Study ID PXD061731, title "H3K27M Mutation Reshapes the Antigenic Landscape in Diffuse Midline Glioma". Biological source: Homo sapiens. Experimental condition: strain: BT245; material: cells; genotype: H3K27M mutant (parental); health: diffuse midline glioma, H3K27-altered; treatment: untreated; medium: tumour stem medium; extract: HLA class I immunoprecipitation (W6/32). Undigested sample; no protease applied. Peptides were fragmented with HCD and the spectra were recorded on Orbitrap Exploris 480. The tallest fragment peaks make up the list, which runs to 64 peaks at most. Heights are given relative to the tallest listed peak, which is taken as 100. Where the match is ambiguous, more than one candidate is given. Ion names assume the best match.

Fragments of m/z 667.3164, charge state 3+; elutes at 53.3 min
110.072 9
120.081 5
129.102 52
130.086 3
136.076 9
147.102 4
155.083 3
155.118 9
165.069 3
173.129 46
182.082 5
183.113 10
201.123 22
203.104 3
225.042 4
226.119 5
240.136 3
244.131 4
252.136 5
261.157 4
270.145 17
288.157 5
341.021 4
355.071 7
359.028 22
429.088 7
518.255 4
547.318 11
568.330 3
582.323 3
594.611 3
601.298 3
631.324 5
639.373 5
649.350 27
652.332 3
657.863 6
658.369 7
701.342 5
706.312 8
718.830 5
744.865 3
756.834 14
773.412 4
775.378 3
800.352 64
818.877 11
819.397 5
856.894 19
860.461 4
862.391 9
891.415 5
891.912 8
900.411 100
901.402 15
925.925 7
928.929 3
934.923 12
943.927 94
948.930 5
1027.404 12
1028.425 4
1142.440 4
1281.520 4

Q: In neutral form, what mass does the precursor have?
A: 1998.927 Da [(m/z − 1.00728) × 3].

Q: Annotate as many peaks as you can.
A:
- 182.08: y1
- 1027.40: y8
- 1142.44: y9
- 706.31: y11++
- 756.83: y12++
- 800.35: y13++
- 856.89: y14++
- 900.41: y15++
- 943.93: y16++
- 201.12: b2
- 288.16: b3
- 934.92: y16-H2O++
- 183.11: b2-H2O
- 270.15: b3-H2O
- 173.13: a2
- 136.08: Y immonium

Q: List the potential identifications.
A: LSSLSTLRDGNWRDGC[+57.0215]Y
Estimated probability: 99%

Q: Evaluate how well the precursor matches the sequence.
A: The calculated m/z equals 667.3145; accordingly, the error equals +2.8 ppm.

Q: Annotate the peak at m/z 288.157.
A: The signal at m/z 288.157 is annotated b3: the first 3 residues (LSS), charge 1+.

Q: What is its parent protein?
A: SLAIN motif-containing protein 1 (SLAIN1, Q8ND83), residues 552 to 568.